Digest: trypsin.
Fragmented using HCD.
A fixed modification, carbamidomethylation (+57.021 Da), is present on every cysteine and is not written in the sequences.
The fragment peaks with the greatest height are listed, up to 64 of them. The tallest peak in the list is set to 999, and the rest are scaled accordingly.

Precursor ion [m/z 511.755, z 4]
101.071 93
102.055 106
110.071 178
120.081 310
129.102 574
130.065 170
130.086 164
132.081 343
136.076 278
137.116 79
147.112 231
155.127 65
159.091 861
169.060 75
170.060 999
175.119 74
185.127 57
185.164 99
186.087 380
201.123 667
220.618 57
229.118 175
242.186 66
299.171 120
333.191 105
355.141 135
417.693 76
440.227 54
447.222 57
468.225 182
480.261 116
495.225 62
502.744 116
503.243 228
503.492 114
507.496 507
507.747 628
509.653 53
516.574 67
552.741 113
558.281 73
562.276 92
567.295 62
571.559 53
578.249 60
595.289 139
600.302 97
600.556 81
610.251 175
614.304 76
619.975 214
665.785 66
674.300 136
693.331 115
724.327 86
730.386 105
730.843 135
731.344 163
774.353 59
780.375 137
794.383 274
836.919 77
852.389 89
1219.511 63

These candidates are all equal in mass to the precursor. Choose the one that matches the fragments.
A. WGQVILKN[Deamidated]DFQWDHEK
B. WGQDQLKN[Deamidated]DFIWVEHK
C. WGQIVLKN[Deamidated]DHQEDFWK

C, peptide WGQIVLKN[Deamidated]DHQEDFWK.

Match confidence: 0.99
Explained peaks:
- 147.11: y1
- 333.19: y2
- 480.26: y3
- 595.29: y4
- 724.33: y5
- 852.39: y6
- 495.23: y7++
- 552.74: y8++
- 1219.51: y9
- 610.25: y9++
- 674.30: y10++
- 730.84: y11++
- 780.38: y12++
- 836.92: y13++
- 558.28: y13+++
- 619.98: y15+++
- 129.10: y1-H2O
- 130.09: y1-NH3
- 417.69: y6-H2O++
- 665.79: y10-NH3++
- 355.14: b3-NH3
- 468.23: b4-NH3
- 567.30: b5-NH3
- 774.35: b13-NH3++
- 507.50: p-NH3++++
- 299.17: int. GQI
- 101.07: imm. Q
- 102.06: imm. E
- 110.07: imm. H
- 120.08: imm. F
- 159.09: imm. W
- 507.75: p-NH3++++ isotope
- 731.34: y11++ isotope